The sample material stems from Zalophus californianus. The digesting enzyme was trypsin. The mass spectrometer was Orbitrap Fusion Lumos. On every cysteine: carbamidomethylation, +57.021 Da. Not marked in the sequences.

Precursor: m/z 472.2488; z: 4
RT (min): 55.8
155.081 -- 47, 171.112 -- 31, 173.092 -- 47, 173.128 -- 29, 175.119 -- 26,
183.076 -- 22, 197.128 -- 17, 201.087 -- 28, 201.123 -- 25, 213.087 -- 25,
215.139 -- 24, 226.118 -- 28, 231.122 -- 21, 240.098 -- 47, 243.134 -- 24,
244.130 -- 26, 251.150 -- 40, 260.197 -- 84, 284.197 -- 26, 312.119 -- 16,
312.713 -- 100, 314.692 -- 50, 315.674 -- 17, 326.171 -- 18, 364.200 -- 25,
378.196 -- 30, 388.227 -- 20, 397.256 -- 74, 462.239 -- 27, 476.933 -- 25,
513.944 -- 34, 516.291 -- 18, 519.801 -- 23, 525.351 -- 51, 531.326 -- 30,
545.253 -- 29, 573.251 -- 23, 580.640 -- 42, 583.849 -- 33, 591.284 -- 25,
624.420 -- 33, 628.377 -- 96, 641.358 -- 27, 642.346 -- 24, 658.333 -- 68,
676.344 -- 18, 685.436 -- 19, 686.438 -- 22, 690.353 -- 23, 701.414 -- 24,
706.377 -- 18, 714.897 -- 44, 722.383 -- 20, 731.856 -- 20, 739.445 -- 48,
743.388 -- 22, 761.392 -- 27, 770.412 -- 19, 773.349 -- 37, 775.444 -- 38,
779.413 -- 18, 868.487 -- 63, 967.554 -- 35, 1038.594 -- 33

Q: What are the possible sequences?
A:
1) (+42.01)-SQAEFDKAVEDVKHLK (almost certain, 99%)

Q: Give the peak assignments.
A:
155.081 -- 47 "unknown", 171.112 -- 31 "unknown", 173.092 -- 47 "unknown", 173.128 -- 29 "unknown", 175.119 -- 26 "unknown",
183.076 -- 22 "unknown", 197.128 -- 17 "unknown", 201.087 -- 28 "unknown", 201.123 -- 25 "unknown", 213.087 -- 25 "unknown",
215.139 -- 24 "unknown", 226.118 -- 28 "unknown", 231.122 -- 21 "unknown", 240.098 -- 47 "b2-H2O", 243.134 -- 24 "unknown",
244.130 -- 26 "unknown", 251.150 -- 40 "unknown", 260.197 -- 84 "y2", 284.197 -- 26 "unknown", 312.119 -- 16 "b3-NH3",
312.713 -- 100 "y5²⁺", 314.692 -- 50 "unknown", 315.674 -- 17 "unknown", 326.171 -- 18 "unknown", 364.200 -- 25 "unknown",
378.196 -- 30 "unknown", 388.227 -- 20 "unknown", 397.256 -- 74 "y3", 462.239 -- 27 "unknown", 476.933 -- 25 "y12³⁺",
513.944 -- 34 "unknown", 516.291 -- 18 "unknown", 519.801 -- 23 "y9²⁺", 525.351 -- 51 "y4", 531.326 -- 30 "unknown",
545.253 -- 29 "unknown", 573.251 -- 23 "unknown", 580.640 -- 42 "unknown", 583.849 -- 33 "y10²⁺", 591.284 -- 25 "unknown",
624.420 -- 33 "y5", 628.377 -- 96 "unknown", 641.358 -- 27 "y11²⁺", 642.346 -- 24 "unknown", 658.333 -- 68 "unknown",
676.344 -- 18 "unknown", 685.436 -- 19 "unknown", 686.438 -- 22 "unknown", 690.353 -- 23 "unknown", 701.414 -- 24 "unknown",
706.377 -- 18 "y12-NH3²⁺", 714.897 -- 44 "y12²⁺", 722.383 -- 20 "unknown", 731.856 -- 20 "unknown", 739.445 -- 48 "y6",
743.388 -- 22 "unknown", 761.392 -- 27 "unknown", 770.412 -- 19 "y13-H2O²⁺", 773.349 -- 37 "unknown", 775.444 -- 38 "unknown",
779.413 -- 18 "y13²⁺", 868.487 -- 63 "y7", 967.554 -- 35 "y8", 1038.594 -- 33 "y9"

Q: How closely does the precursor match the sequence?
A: Error +4.2 ppm vs. calculated m/z 472.2468.

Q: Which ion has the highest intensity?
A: Ion y5²⁺ is the peak at m/z 312.713: the last 5 residues (VKHLK), charge 2+.